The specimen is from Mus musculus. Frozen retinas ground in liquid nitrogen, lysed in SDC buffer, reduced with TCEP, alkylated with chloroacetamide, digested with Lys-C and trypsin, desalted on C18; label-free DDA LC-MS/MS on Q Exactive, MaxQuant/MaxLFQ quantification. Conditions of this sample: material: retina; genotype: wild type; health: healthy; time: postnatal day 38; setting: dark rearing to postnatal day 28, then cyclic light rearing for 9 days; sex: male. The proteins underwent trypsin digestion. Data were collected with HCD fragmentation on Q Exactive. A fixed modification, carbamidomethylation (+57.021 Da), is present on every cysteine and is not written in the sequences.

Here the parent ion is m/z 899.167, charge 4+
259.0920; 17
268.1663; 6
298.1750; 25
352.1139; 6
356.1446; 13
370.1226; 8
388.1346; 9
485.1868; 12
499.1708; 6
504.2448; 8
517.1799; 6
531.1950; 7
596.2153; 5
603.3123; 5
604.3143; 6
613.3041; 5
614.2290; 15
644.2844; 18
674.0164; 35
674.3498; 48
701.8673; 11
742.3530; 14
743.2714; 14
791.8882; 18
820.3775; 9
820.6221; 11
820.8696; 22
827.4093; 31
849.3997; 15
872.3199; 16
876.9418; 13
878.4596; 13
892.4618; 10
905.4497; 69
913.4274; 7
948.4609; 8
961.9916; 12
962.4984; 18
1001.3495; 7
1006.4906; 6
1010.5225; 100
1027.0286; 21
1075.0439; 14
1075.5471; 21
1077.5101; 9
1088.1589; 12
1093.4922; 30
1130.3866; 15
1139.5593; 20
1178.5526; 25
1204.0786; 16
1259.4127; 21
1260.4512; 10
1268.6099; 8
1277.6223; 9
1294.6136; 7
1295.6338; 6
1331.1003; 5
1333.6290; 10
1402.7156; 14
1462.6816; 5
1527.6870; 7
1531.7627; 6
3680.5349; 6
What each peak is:
613.3041,y(10)++
742.3530,y(12)++
791.8882,y(13)++
827.4093,y(14)++
876.9418,y(15)++
905.4497,y(16)++
961.9916,y(17)++
1010.5225,y(18)++
674.0164,y(18)+++
1075.0439,y(19)++
1139.5593,y(20)++
1204.0786,y(21)++
1268.6099,y(22)++
1093.4922,y(28)+++
298.1750,b(3)-H2O
259.0920,internal EE
268.1663,internal PIG
356.1446,internal PEE
370.1226,internal EEE-H2O
388.1346,internal EEE
485.1868,internal PEEE
517.1799,internal EEEE
614.2290,internal PEEEE
743.2714,internal PEEEEE
674.3498,y(18)+++ isotope
962.4984,y(17)++ isotope
1075.5471,y(19)++ isotope
What it could be: {"TTIPEEEEEEEEEPIGVAVEEERFHQQGAPR": "fairly high, 90%"}
Share of listed intensity explained: 61%; Bonds covered: 13 of 30; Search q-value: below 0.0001; From protein: Lamin-B1 (Lmnb1, P14733); Protein positions: 549-579; Organism: Mus musculus; Measured neutral mass: 3592.639 Da; Order taken from the database: T1-I3, P4-E9, E22-R31